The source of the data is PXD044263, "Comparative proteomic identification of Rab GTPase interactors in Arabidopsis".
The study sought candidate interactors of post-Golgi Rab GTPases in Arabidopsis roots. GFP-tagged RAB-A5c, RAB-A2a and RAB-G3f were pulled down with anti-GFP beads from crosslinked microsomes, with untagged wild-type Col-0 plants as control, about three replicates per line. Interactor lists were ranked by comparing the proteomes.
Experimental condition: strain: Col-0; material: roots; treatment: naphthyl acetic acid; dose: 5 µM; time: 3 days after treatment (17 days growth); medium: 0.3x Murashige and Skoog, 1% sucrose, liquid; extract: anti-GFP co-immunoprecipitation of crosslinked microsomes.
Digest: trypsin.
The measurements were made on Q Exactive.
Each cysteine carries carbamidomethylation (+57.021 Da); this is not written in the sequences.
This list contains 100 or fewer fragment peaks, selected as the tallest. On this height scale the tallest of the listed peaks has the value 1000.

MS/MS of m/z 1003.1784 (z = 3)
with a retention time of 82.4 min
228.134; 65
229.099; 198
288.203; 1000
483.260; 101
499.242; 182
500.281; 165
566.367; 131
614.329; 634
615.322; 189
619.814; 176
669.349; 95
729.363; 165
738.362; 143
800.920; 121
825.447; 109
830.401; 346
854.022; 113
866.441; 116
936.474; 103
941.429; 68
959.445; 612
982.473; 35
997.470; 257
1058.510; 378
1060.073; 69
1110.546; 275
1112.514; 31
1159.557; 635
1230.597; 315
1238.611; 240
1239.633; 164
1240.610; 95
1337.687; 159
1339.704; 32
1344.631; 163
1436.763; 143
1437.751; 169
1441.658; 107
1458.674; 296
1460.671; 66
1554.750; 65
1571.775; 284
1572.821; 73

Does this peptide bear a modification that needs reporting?
The answer is no.

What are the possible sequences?
KPTEGPQQMIQVVLNNATVETDNPDLR
Reliability: 0.99

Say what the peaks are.
- y2, 288.20
- y4, 500.28
- y5, 614.33
- y6, 729.36
- y7, 830.40
- y8, 959.45
- y9, 1058.51
- y10, 1159.56
- y11, 1230.60
- y12, 1344.63
- y13, 1458.67
- y14, 1571.78
- b8, 866.44
- b9, 997.47
- b9^2, 499.24
- b10, 1110.55
- b11, 1238.61
- b11^2, 619.81
- b12, 1337.69
- b12^2, 669.35
- b13, 1436.76
- y4-17, 483.26
- y8-18, 941.43
- y13-17, 1441.66
- y14-17, 1554.75
- y22-17^2, 1239.63
- internal QV, 228.13

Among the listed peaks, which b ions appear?
b8, b9, b10, b11, b12 and b13.